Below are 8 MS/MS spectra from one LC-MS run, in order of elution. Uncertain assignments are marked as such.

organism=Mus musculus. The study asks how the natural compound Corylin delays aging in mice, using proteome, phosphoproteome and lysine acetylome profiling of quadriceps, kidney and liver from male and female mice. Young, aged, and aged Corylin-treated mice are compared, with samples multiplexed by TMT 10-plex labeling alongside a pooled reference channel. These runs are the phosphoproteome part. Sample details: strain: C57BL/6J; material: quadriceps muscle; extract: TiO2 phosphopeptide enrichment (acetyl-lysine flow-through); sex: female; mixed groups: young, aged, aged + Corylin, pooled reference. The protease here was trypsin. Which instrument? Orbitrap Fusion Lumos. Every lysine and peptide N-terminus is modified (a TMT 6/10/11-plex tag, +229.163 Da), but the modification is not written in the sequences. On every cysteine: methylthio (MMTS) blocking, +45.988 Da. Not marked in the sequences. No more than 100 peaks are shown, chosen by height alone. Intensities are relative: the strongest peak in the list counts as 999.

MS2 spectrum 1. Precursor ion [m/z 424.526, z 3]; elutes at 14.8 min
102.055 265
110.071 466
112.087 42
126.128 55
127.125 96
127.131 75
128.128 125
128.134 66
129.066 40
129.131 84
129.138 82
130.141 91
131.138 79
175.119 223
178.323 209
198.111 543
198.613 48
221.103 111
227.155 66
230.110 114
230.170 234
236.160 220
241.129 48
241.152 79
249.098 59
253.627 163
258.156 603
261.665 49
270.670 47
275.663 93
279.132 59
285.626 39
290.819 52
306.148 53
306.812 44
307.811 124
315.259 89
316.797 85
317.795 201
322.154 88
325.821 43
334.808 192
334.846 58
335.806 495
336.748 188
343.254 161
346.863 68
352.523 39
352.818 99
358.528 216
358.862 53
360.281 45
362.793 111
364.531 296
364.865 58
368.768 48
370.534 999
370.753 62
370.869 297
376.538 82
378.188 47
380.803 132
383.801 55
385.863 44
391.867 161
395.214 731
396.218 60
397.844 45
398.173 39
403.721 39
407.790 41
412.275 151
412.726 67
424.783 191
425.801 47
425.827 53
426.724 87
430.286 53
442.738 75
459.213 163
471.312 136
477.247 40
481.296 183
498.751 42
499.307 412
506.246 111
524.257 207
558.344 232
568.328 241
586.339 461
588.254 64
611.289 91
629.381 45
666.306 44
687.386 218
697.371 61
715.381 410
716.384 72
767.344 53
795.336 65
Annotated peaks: 102.055 imm(E) | 110.071 imm(H) | 112.087 imm(R-NH3) | 126.128 reporter ion | 127.125 reporter ion | 127.131 reporter ion | 128.128 reporter ion | 128.134 reporter ion | 129.131 reporter ion | 129.138 reporter ion | 130.141 reporter ion | 131.138 reporter ion | 175.119 y1 | 198.111 y3-CH4SO++ | 198.613 y3-CH4SO++ isotope | 230.110 y3++ | 230.170 cleaved tag | 258.156 y2-CH4SO | 285.626 y4-H2O++ | 315.259 a1 | 322.154 y2 | 343.254 b1 | 391.867 prec-H3PO4+++ | 395.214 y3-CH4SO | 396.218 y3-CH4SO isotope | 412.275 b2-H2O | 426.724 b6-H3PO4++ | 430.286 b2 | 459.213 y3 | 499.307 b3-H2O | 524.257 y4-CH4SO | 586.339 b4-H3PO4 | 588.254 y4 | 666.306 b4-H2O | 715.381 b5-H3PO4 | 716.384 b5-H3PO4 isotope
Interpretation: ISSS(+79.97)EHM(+15.99)R, moderate, 75% / ISS(+79.97)SEHM(+15.99)R, very low, 20%
Organism: Mus musculus

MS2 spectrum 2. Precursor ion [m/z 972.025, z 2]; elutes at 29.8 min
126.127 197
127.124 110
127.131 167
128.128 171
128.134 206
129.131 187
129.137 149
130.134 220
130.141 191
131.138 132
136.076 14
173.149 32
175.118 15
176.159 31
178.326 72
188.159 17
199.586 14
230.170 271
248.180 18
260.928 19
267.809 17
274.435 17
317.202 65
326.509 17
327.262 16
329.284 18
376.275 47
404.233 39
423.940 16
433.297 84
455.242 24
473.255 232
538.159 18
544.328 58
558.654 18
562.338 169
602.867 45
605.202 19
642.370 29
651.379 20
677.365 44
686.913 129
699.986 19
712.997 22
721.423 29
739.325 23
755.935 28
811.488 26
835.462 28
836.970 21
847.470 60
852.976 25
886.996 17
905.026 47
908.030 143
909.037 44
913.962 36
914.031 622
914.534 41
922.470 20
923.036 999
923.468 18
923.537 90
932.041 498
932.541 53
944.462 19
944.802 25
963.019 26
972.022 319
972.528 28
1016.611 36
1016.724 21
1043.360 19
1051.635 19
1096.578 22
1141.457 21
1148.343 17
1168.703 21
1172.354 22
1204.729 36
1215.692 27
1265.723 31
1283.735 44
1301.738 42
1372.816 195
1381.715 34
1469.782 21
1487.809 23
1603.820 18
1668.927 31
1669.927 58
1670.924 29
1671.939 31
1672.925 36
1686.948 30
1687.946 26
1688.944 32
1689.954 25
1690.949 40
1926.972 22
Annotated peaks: 126.127 reporter ion | 127.124 reporter ion | 127.131 reporter ion | 128.128 reporter ion | 128.134 reporter ion | 129.131 reporter ion | 129.137 reporter ion | 130.134 reporter ion | 130.141 reporter ion | 131.138 reporter ion | 230.170 cleaved tag | 317.202 b1 | 376.275 y1 | 404.233 b2 | 433.297 y2 | 473.255 b3-H3PO4 | 544.328 y3-H2O | 562.338 y3 | 602.867 y7++ | 642.370 b9-H3PO4++ | 677.365 y4 | 686.913 y9++ | 721.423 y10-H3PO4++ | 739.325 b5 | 811.488 int. PAKAVD | 847.470 y6 | 923.036 prec-H3PO4++ | 923.537 prec-H3PO4++ isotope | 963.019 prec-H2O++ | 972.022 prec++ | 972.528 prec++ isotope | 1096.578 b6 | 1168.703 b8-H3PO4 | 1204.729 y7 | 1283.735 b9-H3PO4 | 1372.816 y9 | 1381.715 b9
Interpretation: SSS(+79.97)PAKAVDEGK, very high, 99%
PTMs: phosphorylation on S3
Backbone bonds with an ion: 9 of 11
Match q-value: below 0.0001
Organism: Mus musculus

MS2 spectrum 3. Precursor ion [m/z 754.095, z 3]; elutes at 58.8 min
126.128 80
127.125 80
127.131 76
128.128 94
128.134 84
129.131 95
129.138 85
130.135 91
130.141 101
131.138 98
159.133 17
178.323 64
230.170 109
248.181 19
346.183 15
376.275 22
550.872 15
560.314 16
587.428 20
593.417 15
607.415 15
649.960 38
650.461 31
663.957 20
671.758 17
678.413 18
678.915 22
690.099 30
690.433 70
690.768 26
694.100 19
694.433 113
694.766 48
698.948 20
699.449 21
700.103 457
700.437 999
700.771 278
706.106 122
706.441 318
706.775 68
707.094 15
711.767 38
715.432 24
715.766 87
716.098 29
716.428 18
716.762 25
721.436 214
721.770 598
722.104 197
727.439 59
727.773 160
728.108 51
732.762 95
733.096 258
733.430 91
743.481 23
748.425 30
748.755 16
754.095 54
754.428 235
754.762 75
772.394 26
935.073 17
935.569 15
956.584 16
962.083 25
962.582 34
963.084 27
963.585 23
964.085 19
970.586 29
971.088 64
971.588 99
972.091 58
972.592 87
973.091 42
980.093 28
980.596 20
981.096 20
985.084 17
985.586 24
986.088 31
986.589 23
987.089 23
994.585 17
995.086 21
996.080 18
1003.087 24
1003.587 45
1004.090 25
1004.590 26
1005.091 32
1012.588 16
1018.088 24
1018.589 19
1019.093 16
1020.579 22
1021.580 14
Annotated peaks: 126.128 reporter ion | 127.125 reporter ion | 127.131 reporter ion | 128.128 reporter ion | 128.134 reporter ion | 129.131 reporter ion | 129.138 reporter ion | 130.135 reporter ion | 130.141 reporter ion | 131.138 reporter ion | 230.170 cleaved tag | 346.183 y4 | 550.872 b4-H3PO4++ | 560.314 y6 | 587.428 b1 | 607.415 b5-H3PO4++ | 663.957 b6-H3PO4++ | 721.436 prec-H3PO4+++ | 732.762 prec-CH4SO+++ | 743.481 b3-H3PO4 | 748.425 prec-NH3+++ | 748.755 prec-NH3+++ isotope | 754.095 prec+++ | 772.394 y8-CH4SO | 994.585 b13-H3PO4++ | 995.086 b13-H3PO4++ isotope
Interpretation: KSS(+79.97)KLIM(+15.99)ELTGGGR, low, 55% / KS(+79.97)SKLIM(+15.99)ELTGGGR, very low, 35%
Organism: Mus musculus

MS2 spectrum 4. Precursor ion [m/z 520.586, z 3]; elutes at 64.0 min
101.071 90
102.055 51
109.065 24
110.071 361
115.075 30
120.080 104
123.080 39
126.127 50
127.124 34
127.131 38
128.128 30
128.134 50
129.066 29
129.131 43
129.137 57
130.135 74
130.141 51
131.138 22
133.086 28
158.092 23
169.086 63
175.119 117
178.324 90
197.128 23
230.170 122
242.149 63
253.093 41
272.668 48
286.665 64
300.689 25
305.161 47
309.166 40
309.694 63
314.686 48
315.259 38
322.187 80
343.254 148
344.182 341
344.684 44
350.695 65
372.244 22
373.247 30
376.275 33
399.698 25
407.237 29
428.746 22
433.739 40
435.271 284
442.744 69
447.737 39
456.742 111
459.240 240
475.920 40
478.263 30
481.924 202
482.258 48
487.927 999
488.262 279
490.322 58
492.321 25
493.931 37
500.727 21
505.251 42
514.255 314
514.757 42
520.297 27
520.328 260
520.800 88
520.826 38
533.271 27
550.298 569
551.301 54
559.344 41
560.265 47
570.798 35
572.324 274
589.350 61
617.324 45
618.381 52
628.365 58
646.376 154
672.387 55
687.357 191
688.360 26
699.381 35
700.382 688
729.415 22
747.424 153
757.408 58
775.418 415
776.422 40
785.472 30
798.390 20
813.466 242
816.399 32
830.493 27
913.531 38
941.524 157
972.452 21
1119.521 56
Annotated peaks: 102.055 imm(E) | 110.071 imm(H) | 120.080 imm(F) | 126.127 reporter ion | 127.124 reporter ion | 127.131 reporter ion | 128.128 reporter ion | 128.134 reporter ion | 129.131 reporter ion | 129.137 reporter ion | 130.135 reporter ion | 130.141 reporter ion | 131.138 reporter ion | 158.092 y1-NH3 | 175.119 y1 | 230.170 cleaved tag | 253.093 int. HD | 305.161 y2-NH3 | 315.259 a1 | 322.187 y2 | 343.254 b1 | 344.182 y5++ | 344.684 y5++ isotope | 399.698 y6-H2O++ | 435.271 y3 | 456.742 b6-H3PO4++ | 487.927 prec-H3PO4+++ | 488.262 prec-H3PO4+++ isotope | 490.322 b2 | 514.255 b7-H3PO4++ | 514.757 b7-H3PO4++ isotope | 533.271 y4-NH3 | 550.298 y4 | 551.301 y4 isotope | 559.344 b3-H2O | 560.265 y9-H3PO4++ | 570.798 b8-H3PO4++ | 646.376 b4-H3PO4 | 687.357 y5 | 688.360 y5 isotope | 775.418 b5-H3PO4 | 776.422 b5-H3PO4 isotope | 798.390 y6-H2O | 816.399 y6 | 972.452 y8-H3PO4 | 1119.521 y9-H3PO4
Interpretation: IFSS(+79.97)EHDIFR, high, 95% / IFS(+79.97)SEHDIFR, very low, 5%
PTMs: phosphorylation on S4
Backbone bonds with an ion: 8 of 9
Organism: Mus musculus

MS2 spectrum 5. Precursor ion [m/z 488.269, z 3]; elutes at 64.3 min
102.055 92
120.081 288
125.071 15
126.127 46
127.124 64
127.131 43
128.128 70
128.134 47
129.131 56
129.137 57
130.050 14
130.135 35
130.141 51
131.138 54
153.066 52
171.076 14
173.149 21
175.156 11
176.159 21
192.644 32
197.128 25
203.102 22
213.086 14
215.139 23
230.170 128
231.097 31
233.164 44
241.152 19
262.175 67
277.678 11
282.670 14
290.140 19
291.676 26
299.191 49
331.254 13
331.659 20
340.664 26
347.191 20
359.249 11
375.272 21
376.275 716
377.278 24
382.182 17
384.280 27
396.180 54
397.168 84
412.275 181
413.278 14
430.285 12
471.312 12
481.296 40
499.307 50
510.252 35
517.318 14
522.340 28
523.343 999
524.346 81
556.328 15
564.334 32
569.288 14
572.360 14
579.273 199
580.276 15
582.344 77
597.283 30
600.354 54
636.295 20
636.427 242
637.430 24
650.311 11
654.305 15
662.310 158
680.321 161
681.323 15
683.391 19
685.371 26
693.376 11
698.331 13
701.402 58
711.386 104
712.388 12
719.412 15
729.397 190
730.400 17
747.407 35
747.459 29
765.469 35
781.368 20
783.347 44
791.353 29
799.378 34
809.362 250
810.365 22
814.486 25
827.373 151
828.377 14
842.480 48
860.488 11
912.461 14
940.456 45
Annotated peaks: 102.055 imm(E) | 120.081 imm(F) | 126.127 reporter ion | 127.124 reporter ion | 127.131 reporter ion | 128.128 reporter ion | 128.134 reporter ion | 129.131 reporter ion | 129.137 reporter ion | 130.135 reporter ion | 130.141 reporter ion | 131.138 reporter ion | 203.102 int. TE-CO | 213.086 int. TE-H2O | 230.170 cleaved tag | 231.097 int. TE | 262.175 y2++ | 359.249 y1-NH3 | 376.275 y1 | 377.278 y1 isotope | 397.168 b1 | 412.275 b2-H3PO4 | 413.278 b2-H3PO4 isotope | 499.307 b3-H3PO4 | 510.252 b2 | 523.343 y2 | 524.346 y2 isotope | 569.288 a3 | 579.273 b3-H2O | 580.276 b3-H2O isotope | 597.283 b3 | 600.354 b4-H3PO4 | 636.427 y3 | 637.430 y3 isotope | 680.321 b4-H2O | 681.323 b4-H2O isotope | 698.331 b4 | 729.397 b5-H3PO4 | 730.400 b5-H3PO4 isotope | 747.459 y4-H2O | 765.469 y4 | 799.378 a5 | 809.362 b5-H2O | 810.365 b5-H2O isotope | 827.373 b5 | 828.377 b5 isotope | 842.480 b6-H3PO4 | 912.461 a6 | 940.456 b6
Interpretation: S(+79.97)LSTELFK, low, 50% / S(+79.97)LSTEIFK, low, 50%

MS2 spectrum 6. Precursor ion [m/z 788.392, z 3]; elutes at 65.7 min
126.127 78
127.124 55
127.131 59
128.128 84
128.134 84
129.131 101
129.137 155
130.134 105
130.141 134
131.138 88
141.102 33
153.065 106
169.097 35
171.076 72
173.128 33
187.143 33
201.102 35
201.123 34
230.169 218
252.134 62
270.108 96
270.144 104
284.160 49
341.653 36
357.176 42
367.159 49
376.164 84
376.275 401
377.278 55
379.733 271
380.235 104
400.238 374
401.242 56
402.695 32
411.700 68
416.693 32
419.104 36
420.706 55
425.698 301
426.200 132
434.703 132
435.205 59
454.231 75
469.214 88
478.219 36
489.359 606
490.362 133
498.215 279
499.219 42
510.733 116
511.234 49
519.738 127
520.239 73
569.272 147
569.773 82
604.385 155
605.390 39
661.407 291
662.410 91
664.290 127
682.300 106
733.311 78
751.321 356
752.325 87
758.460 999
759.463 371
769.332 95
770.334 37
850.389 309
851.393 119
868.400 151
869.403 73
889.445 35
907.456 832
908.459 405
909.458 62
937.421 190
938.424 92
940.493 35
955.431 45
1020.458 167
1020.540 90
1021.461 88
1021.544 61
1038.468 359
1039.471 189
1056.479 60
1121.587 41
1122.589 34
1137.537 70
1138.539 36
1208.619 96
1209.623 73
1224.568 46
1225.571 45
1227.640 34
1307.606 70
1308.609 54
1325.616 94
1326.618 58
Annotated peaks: 126.127 reporter ion | 127.124 reporter ion | 127.131 reporter ion | 128.128 reporter ion | 128.134 reporter ion | 129.131 reporter ion | 129.137 reporter ion | 130.134 reporter ion | 130.141 reporter ion | 131.138 reporter ion | 173.128 int. TV-CO | 201.123 int. TV | 230.169 cleaved tag | 270.108 int. PGD | 376.275 y1 | 377.278 y1 isotope | 379.733 y5++ | 380.235 y5++ isotope | 400.238 b2-H3PO4 | 401.242 int. VSTI | 419.104 int. CPGD | 454.231 y6++ | 489.359 y2 | 490.362 y2 isotope | 498.215 b2 | 499.219 b2 isotope | 604.385 y3 | 605.390 y3 isotope | 661.407 y4 | 662.410 y4 isotope | 664.290 b4-H2O | 682.300 b4 | 751.321 b5-H2O | 752.325 b5-H2O isotope | 758.460 y5 | 759.463 y5 isotope | 769.332 b5 | 770.334 b5 isotope | 850.389 b6-H2O | 851.393 b6-H2O isotope | 868.400 b6 | 869.403 b6 isotope | 889.445 y6-H2O | 907.456 y6 | 908.459 y6 isotope | 909.458 y6 2nd isotope | 937.421 b7-H2O | 938.424 b7-H2O isotope | 955.431 b7 | 1020.540 y7 | 1021.544 y7 isotope | 1038.468 b8-H2O | 1039.471 b8-H2O isotope | 1056.479 b8 | 1121.587 y8 | 1122.589 y8 isotope | 1137.537 b9-H2O | 1138.539 b9-H2O isotope | 1208.619 y9 | 1209.623 y9 isotope | 1224.568 b10-H2O | 1225.571 b10-H2O isotope | 1325.616 b11-H2O | 1326.618 b11-H2O isotope
Interpretation: ST(+79.97)PSSVSTVSTICPGDLK, very high, 99%
PTMs: phosphorylation on T2
Backbone bonds with an ion: 15 of 17
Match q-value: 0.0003
Organism: Mus musculus

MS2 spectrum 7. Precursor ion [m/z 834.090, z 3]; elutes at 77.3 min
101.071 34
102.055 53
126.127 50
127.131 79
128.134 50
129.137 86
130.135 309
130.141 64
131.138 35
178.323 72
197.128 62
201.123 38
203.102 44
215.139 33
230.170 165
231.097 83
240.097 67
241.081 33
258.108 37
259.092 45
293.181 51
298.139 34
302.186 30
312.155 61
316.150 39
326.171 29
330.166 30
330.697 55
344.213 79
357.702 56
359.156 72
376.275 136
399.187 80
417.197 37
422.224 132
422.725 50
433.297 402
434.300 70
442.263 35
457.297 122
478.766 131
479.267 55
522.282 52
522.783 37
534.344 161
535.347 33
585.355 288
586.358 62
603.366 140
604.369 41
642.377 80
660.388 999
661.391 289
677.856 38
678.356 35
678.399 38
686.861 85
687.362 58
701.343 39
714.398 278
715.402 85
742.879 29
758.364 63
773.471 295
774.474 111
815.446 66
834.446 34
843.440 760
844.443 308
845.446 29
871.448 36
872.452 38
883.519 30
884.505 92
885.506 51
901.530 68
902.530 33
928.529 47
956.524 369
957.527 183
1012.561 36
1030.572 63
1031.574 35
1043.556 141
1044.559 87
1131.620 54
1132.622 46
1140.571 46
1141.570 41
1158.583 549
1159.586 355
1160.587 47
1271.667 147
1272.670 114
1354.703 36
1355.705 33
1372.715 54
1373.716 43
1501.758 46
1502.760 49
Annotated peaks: 101.071 imm(Q) | 102.055 imm(E) | 126.127 reporter ion | 127.131 reporter ion | 128.134 reporter ion | 129.137 reporter ion | 130.135 reporter ion | 130.141 reporter ion | 131.138 reporter ion | 197.128 int. LT-H2O | 201.123 int. IS | 203.102 int. TE-CO | 215.139 int. LT | 230.170 cleaved tag | 231.097 int. TE | 240.097 int. QE-H2O | 241.081 int. EE-H2O | 258.108 int. QE | 259.092 int. EE | 298.139 int. ISD-H2O | 302.186 y4-H3PO4++ | 312.155 int. EIS-H2O | 316.150 int. ISD | 330.166 int. EIS | 330.697 y5-H3PO4++ | 344.213 b1 | 359.156 int. TEQ | 376.275 y1 | 417.197 int. SDLT | 433.297 y2 | 434.300 y2 isotope | 457.297 b2 | 534.344 y3 | 535.347 y3 isotope | 585.355 b3 | 586.358 b3 isotope | 603.366 y4-H3PO4 | 604.369 y4-H3PO4 isotope | 660.388 y5-H3PO4 | 661.391 y5-H3PO4 isotope | 701.343 y4 | 714.398 b4 | 715.402 b4 isotope | 758.364 y5 | 773.471 y6-H3PO4 | 774.474 y6-H3PO4 isotope | 815.446 a5 | 843.440 b5 | 844.443 b5 isotope | 845.446 b5 2nd isotope | 871.448 y6 | 872.452 y6 isotope | 901.530 y7-H3PO4 | 902.530 y7-H3PO4 isotope | 928.529 a6 | 956.524 b6 | 957.527 b6 isotope | 1030.572 y8-H3PO4 | 1031.574 y8-H3PO4 isotope | 1043.556 b7 | 1044.559 b7 isotope | 1131.620 y9-H3PO4 | 1132.622 y9-H3PO4 isotope | 1140.571 b8-H2O | 1141.570 b8-H2O isotope | 1158.583 b8 | 1159.586 b8 isotope | 1160.587 b8 2nd isotope | 1271.667 b9 | 1272.670 b9 isotope | 1354.703 b10-H2O | 1355.705 b10-H2O isotope | 1372.715 b10 | 1373.716 b10 isotope | 1501.758 b11 | 1502.760 b11 isotope
Interpretation: NLQEEISDLTEQLGS(+79.97)TGK, very high, 98%
PTMs: phosphorylation on S15
Backbone bonds with an ion: 17 of 17
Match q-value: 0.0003
Organism: Mus musculus

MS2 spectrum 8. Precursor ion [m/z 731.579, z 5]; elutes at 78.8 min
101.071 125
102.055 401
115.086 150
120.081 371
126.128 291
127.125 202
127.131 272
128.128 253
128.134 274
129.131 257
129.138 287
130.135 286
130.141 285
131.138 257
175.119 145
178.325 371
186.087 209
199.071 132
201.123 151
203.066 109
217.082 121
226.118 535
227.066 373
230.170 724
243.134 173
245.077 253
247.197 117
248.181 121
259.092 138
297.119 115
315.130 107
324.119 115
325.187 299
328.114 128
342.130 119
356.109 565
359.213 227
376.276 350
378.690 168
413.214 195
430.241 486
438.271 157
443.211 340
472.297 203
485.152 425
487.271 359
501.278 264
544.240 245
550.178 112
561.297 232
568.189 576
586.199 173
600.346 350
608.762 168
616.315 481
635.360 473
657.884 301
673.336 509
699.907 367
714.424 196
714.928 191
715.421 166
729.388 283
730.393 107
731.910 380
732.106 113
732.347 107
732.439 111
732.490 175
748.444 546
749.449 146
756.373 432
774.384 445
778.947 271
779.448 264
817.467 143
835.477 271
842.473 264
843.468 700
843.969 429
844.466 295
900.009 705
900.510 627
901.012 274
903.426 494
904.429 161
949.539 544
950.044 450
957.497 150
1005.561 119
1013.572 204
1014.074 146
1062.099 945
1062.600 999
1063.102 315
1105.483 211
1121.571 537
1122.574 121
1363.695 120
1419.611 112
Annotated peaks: 101.071 imm(Q) | 102.055 imm(E) | 126.128 reporter ion | 127.125 reporter ion | 127.131 reporter ion | 128.128 reporter ion | 128.134 reporter ion | 129.131 reporter ion | 129.138 reporter ion | 130.135 reporter ion | 130.141 reporter ion | 131.138 reporter ion | 175.119 y1 | 226.118 int. APG | 230.170 cleaved tag | 297.119 int. QEG-H2O | 315.130 int. QEG | 325.187 int. PQV | 359.213 b1 | 413.214 y4-NH3 | 430.241 y4 | 438.271 int. LPQV | 487.271 b2 | 501.278 y5 | 600.346 y6 | 616.315 b3 | 673.336 b4 | 715.421 int. ELKD | 756.373 b5-H2O | 774.384 b5 | 903.426 b6 | 904.429 b6 isotope | 1105.483 b8 | 1419.611 b11
Interpretation: EQEGTESDEGQLPQVLEELKDLQVAPGTR, high, 90%
PTMs: only the fixed ones
Backbone bonds with an ion: 12 of 28
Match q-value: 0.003
Organism: Mus musculus